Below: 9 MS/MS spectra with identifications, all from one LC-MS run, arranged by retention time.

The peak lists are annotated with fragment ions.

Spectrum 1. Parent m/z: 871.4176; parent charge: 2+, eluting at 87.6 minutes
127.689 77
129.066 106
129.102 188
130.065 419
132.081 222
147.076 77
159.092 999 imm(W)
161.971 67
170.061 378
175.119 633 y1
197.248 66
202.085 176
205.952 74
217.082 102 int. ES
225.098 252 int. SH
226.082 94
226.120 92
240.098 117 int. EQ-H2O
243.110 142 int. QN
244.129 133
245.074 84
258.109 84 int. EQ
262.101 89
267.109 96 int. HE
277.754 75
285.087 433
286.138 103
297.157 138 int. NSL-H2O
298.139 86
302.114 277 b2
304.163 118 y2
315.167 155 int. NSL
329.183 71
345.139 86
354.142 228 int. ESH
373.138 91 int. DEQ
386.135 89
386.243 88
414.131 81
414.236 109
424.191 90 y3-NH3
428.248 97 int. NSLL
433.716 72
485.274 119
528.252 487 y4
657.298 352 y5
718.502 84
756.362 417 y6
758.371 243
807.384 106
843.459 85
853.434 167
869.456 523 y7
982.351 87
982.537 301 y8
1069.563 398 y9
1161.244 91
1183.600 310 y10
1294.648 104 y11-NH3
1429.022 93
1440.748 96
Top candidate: WDEQNSLLVESHER
Confidence: almost certain, 99%
Could also be: none close
Molecular formula: C74H112N22O27
From protein: Uncharacterized protein (CHLRE_04g217914v5, A0A2K3DTF4)
Neutral mass: 1740.821 Da
Residues the ladder does not order: W1-D2, E3-Q4, S11-H12

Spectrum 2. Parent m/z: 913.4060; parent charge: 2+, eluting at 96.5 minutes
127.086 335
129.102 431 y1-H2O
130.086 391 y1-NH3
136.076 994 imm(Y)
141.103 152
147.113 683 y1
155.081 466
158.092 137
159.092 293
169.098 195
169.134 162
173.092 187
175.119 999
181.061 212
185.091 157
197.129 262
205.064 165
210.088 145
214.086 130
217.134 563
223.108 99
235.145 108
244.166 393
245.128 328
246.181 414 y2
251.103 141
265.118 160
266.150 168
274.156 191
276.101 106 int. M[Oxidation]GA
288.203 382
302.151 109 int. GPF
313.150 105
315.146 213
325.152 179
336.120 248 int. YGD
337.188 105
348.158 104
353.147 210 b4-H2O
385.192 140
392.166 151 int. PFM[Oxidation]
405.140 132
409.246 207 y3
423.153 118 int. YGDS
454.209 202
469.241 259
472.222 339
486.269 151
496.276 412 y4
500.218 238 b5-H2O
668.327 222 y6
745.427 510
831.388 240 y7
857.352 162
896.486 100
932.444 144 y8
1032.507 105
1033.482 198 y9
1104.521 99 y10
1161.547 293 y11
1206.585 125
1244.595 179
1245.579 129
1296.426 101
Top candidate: ESGPFM[Oxidation]GATTYGDSYVK
Confidence: almost certain, 99%
Could also be: none close
Molecular formula: C80H116N18O29S
From protein: Uncharacterized protein (CHLRE_06g278194v5, A8J907)
Neutral mass: 1824.797 Da
Residues the ladder does not order: E1-M6, G12-D13

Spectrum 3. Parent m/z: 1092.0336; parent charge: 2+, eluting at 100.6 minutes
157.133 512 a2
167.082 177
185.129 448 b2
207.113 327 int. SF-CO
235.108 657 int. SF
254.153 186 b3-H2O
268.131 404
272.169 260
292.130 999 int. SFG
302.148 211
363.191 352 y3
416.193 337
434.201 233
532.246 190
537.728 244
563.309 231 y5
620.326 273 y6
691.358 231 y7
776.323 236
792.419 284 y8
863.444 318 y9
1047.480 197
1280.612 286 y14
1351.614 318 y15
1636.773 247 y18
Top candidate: AISFGAPSTASGSADATAGSITDK
Confidence: highly likely, 90%
Could also be: none close
Molecular formula: C91H147N25O37
From protein: Flagellar associated protein (CHLRE_16g654150v5, A0A2K3CT22)
Neutral mass: 2182.053 Da
Residues the ladder does not order: A1-I2, S3-A6, P7-T9, S11-D15, S20-I21, T22-K24

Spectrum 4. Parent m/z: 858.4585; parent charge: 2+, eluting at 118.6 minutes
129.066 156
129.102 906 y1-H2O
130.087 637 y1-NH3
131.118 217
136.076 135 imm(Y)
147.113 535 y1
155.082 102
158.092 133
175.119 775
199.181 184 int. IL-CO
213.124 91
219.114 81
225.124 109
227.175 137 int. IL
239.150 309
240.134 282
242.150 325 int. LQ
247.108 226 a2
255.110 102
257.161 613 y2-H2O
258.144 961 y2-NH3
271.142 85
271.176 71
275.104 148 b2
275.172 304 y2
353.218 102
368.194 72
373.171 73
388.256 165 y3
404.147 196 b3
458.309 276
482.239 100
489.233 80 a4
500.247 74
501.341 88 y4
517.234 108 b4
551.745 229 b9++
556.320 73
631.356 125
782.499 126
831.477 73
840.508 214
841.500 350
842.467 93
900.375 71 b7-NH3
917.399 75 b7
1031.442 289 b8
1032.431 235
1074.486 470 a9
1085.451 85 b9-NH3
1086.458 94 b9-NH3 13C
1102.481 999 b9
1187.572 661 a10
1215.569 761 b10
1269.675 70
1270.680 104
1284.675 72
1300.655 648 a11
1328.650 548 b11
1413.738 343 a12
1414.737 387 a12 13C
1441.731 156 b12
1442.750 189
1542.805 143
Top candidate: [Gln->pyro-Glu]-QYEIDRENAILLQK
Confidence: almost certain, 99%
Could also be: none close
Molecular formula: C76H122N20O25
From protein: Uncharacterized protein (CHLRE_12g484900v5, A0A2K3D1R4)
Neutral mass: 1714.902 Da
Residues the ladder does not order: Q1-Y2, D5-E7

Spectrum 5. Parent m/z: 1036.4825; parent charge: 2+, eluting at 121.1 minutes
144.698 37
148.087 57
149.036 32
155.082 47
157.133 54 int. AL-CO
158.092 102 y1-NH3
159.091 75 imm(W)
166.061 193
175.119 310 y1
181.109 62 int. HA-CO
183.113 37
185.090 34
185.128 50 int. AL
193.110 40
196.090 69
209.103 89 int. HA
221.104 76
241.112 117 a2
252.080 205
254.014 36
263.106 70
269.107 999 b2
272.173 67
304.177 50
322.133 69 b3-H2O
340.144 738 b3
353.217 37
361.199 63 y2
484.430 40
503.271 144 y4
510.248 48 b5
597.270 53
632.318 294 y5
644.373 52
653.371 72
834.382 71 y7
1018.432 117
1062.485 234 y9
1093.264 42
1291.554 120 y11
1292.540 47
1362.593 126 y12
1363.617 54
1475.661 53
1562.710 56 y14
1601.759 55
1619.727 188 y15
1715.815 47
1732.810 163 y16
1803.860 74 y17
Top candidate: MHALGSLANDVESDEAAWR
Confidence: almost certain, 99%
Could also be: none close
Molecular formula: C87H134N26O31S
Neutral mass: 2070.950 Da
Residues the ladder does not order: M1-H2, S6-L7, N9-D10, V11-E12, S13-D14

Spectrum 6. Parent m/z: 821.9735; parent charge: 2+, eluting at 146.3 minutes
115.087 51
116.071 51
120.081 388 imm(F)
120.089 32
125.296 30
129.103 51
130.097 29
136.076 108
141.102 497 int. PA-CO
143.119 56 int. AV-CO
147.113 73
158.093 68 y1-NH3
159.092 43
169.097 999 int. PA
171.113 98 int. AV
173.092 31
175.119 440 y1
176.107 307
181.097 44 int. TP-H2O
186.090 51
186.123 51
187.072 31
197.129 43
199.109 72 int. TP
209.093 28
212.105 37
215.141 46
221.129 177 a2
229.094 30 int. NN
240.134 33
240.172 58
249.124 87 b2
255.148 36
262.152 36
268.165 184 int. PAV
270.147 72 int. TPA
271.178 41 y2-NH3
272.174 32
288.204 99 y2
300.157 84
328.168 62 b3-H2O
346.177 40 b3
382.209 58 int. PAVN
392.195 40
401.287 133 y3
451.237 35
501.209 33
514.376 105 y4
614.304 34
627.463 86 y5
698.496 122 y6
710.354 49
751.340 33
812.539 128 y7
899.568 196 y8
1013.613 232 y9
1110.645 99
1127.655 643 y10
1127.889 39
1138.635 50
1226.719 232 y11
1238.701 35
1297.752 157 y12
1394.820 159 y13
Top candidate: FTPAVNNSNALLLLR
Confidence: almost certain, 99%
Could also be: none close
Molecular formula: C74H123N21O21
From protein: Uncharacterized protein (CHLRE_14g611100v5, A0A2K3CX87)
Neutral mass: 1641.932 Da
Residues the ladder does not order: F1-T2

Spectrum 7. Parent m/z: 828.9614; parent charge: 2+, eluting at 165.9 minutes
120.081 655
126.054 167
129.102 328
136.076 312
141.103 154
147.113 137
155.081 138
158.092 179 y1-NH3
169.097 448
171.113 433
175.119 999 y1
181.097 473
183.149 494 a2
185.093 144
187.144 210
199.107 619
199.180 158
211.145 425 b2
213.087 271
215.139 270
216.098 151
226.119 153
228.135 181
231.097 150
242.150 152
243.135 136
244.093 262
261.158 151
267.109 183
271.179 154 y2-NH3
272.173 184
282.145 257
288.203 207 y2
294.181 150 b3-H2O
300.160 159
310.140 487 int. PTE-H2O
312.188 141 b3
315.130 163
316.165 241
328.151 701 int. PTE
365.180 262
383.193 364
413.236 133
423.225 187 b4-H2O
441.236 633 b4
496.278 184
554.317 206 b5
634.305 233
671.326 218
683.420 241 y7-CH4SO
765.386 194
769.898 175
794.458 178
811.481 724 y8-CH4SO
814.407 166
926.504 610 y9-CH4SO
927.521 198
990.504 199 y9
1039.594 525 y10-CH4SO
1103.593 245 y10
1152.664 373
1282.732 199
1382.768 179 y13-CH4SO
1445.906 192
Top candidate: LPTELLDQGLM[Oxidation]AALR
Confidence: almost certain, 99%
Could also be: none close
Molecular formula: C72H125N19O23S
From protein: Uncharacterized protein (CHLRE_11g475600v5, A0A2K3D8B9)
Neutral mass: 1655.908 Da
Residues the ladder does not order: L1-P2, D7-A13

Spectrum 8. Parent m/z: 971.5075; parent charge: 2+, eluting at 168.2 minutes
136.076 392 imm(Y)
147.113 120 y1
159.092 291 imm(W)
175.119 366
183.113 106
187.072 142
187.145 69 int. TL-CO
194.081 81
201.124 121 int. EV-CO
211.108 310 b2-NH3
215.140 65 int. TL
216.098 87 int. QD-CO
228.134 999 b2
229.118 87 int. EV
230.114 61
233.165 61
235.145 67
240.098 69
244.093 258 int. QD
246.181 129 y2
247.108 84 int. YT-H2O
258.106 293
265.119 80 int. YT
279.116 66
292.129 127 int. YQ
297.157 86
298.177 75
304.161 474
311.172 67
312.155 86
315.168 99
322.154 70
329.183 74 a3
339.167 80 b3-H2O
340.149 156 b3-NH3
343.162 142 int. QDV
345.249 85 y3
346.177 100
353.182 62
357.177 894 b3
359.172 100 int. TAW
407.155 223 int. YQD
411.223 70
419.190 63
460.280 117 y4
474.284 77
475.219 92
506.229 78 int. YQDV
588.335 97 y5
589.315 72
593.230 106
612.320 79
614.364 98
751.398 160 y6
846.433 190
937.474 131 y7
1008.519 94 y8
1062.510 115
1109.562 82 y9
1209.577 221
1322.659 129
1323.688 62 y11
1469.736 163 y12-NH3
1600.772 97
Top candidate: VQEVYTLTAWYQDVVK
Confidence: almost certain, 99%
Could also be: none close
Molecular formula: C91H136N20O27
Neutral mass: 1941.000 Da
Residues the ladder does not order: V1-Q2, V4-Y5, T6-L7

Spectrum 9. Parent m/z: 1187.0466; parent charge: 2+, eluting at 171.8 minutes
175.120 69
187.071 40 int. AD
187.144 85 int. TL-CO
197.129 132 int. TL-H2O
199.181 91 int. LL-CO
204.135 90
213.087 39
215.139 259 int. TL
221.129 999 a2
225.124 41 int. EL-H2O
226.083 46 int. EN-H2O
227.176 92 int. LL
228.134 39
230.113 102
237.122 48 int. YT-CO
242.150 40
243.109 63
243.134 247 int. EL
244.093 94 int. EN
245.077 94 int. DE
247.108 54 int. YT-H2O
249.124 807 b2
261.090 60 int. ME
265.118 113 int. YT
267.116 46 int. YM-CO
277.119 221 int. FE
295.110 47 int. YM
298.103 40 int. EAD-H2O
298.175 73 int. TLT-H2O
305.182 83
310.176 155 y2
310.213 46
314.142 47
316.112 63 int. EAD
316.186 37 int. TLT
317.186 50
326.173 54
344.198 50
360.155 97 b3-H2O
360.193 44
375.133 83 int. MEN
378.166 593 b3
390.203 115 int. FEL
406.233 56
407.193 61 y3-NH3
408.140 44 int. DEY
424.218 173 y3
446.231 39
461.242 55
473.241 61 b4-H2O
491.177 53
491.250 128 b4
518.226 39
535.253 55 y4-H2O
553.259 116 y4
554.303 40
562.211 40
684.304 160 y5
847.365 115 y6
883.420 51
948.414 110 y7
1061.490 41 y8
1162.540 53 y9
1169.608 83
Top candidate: TFELLEADEYTLTYMENYK
Confidence: almost certain, 99%
Could also be: none close
Molecular formula: C108H157N21O37S
From protein: RIB72 protein (CHLRE_02g091700v5, Q8LKK4)
Neutral mass: 2372.079 Da
Residues the ladder does not order: T1-F2, L5-Y10, Y18-K19

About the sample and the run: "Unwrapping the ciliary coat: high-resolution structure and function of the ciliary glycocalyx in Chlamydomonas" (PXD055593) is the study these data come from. The biological material was derived from Chlamydomonas reinhardtii. The study characterises the ciliary glycocalyx of Chlamydomonas reinhardtii, whose main component is the mucin-like glycoprotein FMG1B, using cryo-EM, cryo-ET and proteomics, and compares wild type with fmg1b and fmg1a-fmg1b mutants. The runs deposited here are in-source CID LC-MS/MS analyses of isolated cilia from the wild-type strain, used to identify N-glycosites of FMG1B. Sample details: strain: M32; genotype: wild type; material: isolated cilia. The enzyme used for digestion was trypsin. The instrument in this experiment was Q Exactive HF; ions were fragmented by HCD.